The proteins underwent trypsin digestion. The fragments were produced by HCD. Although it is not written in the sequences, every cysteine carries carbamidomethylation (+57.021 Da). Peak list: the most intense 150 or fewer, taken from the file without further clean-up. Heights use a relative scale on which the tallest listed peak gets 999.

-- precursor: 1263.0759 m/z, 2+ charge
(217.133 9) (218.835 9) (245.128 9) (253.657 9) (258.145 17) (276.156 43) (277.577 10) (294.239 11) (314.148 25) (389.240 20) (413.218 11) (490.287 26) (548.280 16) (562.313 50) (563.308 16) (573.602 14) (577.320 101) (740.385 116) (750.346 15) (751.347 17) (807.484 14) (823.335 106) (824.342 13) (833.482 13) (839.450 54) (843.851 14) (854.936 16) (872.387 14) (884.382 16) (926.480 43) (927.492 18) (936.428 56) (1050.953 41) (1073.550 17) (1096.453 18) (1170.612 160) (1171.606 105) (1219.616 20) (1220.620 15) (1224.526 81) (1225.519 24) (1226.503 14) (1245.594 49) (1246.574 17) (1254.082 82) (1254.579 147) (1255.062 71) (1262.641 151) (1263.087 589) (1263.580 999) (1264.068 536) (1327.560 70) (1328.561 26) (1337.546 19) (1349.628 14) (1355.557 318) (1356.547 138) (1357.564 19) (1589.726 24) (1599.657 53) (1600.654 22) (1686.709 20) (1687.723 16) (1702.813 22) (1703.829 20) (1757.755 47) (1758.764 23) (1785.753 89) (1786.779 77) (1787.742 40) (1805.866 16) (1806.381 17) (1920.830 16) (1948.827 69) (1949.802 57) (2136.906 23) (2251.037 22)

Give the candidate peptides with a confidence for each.
EVYRCDICQMPFSVYSTLEK
Confidence: near certain

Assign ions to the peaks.
m/z 217.133: int(PF-CO)
m/z 245.128: int(PF)
m/z 258.145: y2-H2O
m/z 276.156: y2
m/z 389.240: y3
m/z 490.287: y4
m/z 548.280: b4
m/z 577.320: y5
m/z 740.385: y6
m/z 823.335: b6
m/z 824.342: b6 13C
m/z 839.450: y7
m/z 843.851: b13 2+
m/z 884.382: b14-H2O 2+
m/z 926.480: y8
m/z 927.492: y8 13C
m/z 936.428: b7
m/z 1073.550: y9
m/z 1096.453: b8
m/z 1170.612: y10
m/z 1171.606: y10 13C
m/z 1224.526: b9
m/z 1254.082: precursor-H2O 2+
m/z 1254.579: precursor-NH3 2+
m/z 1327.560: a10
m/z 1328.561: a10 13C
m/z 1337.546: b10-H2O
m/z 1355.557: b10
m/z 1589.726: y13
m/z 1599.657: b12
m/z 1600.654: b12 13C
m/z 1686.709: b13
m/z 1687.723: b13 13C
m/z 1702.813: y14
m/z 1703.829: y14 13C
m/z 1785.753: b14
m/z 1920.830: a15
m/z 1948.827: b15
m/z 2136.906: b17

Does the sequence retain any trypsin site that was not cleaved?
The sequence shows 1: after R4.

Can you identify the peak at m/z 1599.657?
At m/z 1599.657: b12, corresponding to the first 12 residues (EVYRCDICQMPF), charge 1+.

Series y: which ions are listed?
y2, y3, y4, y5, y6, y7, y8, y9, y10, y13 and y14.